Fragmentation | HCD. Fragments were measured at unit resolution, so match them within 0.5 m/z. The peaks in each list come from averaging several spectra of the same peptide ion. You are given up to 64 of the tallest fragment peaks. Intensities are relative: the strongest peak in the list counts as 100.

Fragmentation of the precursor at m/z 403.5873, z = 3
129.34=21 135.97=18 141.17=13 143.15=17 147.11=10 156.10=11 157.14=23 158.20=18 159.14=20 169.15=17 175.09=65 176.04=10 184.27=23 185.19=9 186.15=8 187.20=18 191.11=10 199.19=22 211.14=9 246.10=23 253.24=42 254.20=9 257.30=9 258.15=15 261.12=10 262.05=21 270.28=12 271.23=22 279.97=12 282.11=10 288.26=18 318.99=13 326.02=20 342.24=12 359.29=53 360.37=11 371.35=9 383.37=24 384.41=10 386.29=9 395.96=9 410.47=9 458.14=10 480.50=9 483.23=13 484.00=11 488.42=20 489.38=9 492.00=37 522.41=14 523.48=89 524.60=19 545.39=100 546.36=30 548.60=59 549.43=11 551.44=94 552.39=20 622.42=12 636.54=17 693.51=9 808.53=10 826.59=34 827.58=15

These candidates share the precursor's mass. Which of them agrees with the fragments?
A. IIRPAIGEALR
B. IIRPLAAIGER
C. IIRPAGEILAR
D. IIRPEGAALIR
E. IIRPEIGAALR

The answer is A.

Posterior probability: 99%
Peak identities:
m/z 175.09: y1
m/z 288.26: y2
m/z 359.29: y3
m/z 488.42: y4
m/z 545.39: y5
m/z 826.59: y8
m/z 492.00: y9^2+
m/z 548.60: y10^2+
m/z 383.37: b3
m/z 551.44: b5
m/z 157.14: y1-18
m/z 270.28: y2-18
m/z 271.23: y2-17
m/z 342.24: y3-17
m/z 360.37: y3 isotope
m/z 489.38: y4 isotope
m/z 546.36: y5 isotope
m/z 552.39: b5 isotope
m/z 827.58: y8 isotope